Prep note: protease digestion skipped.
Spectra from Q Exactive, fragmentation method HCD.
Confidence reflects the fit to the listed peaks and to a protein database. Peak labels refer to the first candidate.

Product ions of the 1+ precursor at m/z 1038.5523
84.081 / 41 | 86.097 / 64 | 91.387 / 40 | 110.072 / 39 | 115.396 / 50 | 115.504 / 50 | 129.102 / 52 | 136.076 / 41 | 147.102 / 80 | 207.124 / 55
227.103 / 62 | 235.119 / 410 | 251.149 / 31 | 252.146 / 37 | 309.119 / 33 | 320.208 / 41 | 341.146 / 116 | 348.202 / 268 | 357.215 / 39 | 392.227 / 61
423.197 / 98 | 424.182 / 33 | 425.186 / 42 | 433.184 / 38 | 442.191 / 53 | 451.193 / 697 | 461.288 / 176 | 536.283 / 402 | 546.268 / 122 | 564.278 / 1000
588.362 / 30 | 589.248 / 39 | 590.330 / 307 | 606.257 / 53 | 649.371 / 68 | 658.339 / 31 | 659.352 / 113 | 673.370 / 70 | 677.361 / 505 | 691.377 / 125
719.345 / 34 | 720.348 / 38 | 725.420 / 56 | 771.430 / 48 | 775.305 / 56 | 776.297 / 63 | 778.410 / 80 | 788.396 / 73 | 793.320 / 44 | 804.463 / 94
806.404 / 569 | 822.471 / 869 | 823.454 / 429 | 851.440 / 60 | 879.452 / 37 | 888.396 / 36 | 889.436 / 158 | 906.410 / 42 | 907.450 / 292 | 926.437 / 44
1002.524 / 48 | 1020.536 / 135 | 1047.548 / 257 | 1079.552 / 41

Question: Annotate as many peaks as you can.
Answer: y5+ 588.362 | y6+ 725.420 | y7+ 822.471 | b4+ 451.193 | b5+ 564.278 | b6+ 677.361 | b7+ 806.404 | b8+ 907.450 | y7-H2O+ 804.463 | b4-H2O+ 433.184 | b5-H2O+ 546.268 | b6-H2O+ 659.352 | b7-H2O+ 788.396 | b8-H2O+ 889.436 | a4+ 423.197 | a5+ 536.283 | a6+ 649.371 | a7+ 778.410 | a8+ 879.452 | prec-H2O+ 1020.536 | int(PH-CO) 207.124 | int(EP) 227.103 | int(PH) 235.119 | int(HI) 251.149 | int(PHI) 348.202 | int(PHIL) 461.288 | int(PHILE) 590.330 | int(PHILET) 691.377 | immonium L/I 86.097 | immonium H 110.072

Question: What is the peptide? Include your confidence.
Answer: SEPHILETL (fairly high, 90%)